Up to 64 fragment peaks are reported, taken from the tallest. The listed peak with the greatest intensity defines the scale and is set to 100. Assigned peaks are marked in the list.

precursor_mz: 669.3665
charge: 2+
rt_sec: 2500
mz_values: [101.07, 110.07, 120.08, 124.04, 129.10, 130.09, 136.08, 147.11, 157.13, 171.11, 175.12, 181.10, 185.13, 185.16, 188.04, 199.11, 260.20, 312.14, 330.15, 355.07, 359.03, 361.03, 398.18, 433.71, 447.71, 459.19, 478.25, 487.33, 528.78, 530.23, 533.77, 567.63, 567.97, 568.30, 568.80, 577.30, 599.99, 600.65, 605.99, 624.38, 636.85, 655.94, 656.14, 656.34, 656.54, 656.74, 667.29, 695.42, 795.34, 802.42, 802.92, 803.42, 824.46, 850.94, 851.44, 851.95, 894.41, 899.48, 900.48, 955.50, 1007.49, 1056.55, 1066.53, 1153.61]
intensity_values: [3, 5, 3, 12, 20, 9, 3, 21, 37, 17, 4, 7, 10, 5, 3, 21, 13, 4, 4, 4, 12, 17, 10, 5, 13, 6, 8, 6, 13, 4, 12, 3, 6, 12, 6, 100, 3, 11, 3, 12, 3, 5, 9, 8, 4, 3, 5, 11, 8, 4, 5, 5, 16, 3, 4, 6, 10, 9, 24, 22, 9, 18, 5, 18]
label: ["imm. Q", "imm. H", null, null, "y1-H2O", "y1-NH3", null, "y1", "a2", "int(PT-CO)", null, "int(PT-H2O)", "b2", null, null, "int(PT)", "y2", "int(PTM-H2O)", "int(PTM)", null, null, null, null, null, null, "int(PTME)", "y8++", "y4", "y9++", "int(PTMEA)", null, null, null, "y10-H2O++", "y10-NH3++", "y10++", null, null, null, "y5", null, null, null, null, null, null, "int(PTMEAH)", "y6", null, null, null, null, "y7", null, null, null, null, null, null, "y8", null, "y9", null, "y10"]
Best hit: ALPTMEAHQVIK (prob. 99%)
Molecular formula: C59H100N16O17S | Monoisotopic mass: 1336.7173 Da | Error: +0.9 ppm | Backbone bonds with an ion: 9 of 11 | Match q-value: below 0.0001 | Protein's organism: Mus musculus | Observed mass: 1336.718 Da

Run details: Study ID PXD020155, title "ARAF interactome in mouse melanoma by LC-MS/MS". Taxon: Mus musculus. Sample conditions: strain: NRAS-mutated mouse melanoma cells; material: cultured melanoma cells; medium: HAM F-12 with 10% fetal bovine serum; extract: anti-ARAF immunoprecipitation, on-bead tryptic digest. Enzyme used for proteolysis: trypsin. The instrument was Q Exactive HF-X, and the fragmentation method was HCD.